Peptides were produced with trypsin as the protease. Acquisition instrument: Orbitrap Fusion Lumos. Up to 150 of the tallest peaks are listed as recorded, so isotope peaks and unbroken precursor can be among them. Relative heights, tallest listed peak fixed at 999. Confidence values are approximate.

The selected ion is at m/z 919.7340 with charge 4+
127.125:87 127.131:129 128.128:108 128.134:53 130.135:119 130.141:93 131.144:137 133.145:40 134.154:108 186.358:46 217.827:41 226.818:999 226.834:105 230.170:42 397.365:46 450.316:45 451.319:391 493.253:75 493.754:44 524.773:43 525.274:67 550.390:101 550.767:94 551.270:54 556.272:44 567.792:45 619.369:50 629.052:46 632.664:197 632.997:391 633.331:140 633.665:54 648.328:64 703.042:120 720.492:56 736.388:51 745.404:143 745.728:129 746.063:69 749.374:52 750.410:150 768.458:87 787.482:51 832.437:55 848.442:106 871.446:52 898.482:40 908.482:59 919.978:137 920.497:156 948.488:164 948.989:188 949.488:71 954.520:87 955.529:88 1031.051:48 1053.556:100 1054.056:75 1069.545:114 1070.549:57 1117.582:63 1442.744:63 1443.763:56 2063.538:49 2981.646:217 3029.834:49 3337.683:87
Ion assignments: 451.319: y1 +K(+304.21), 550.390: y2 +V, 768.458: y3 +W(+31.99), 954.520: y5 +GE, 1069.545: y6 +D, 1442.744: y9 +PYI, 648.328: b3 +(+304.21)-NND, 749.374: b4 +T, 848.442: b5 +V, 493.253: b6++ +H, 550.767: b7++ +D, 948.488: b11++, 632.664: b11+++, 1053.556: b13++ +PI, 1117.582: b14++ +Q, 127.125: reporter ion, 127.131: reporter ion, 128.128: reporter ion, 128.134: reporter ion, 130.135: reporter ion, 130.141: reporter ion, 131.144: reporter ion, 133.145: reporter ion, 134.154: reporter ion, 493.754: b6++ 13C, 551.270: b7++ 13C, 632.997: b11+++ 13C, 633.331: b11+++ 13C2, 633.665: b11+++ 13C3, 948.989: b11++ 13C, 949.488: b11++ 13C2, 955.529: y5 13C, 1054.056: b13++ 13C, 1070.549: y6 13C
Assignment: (+304.21)-NNDTVHDFTK(+304.21)DPIQPYIDGEW(+31.99)VK(+304.21) [0.90]
Mass error: +0.8 ppm
Explained intensity: 53%
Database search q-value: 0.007
Residues whose order the peaks leave open: N1-D3, F8-D11, P12-I13, P15-I17, G19-E20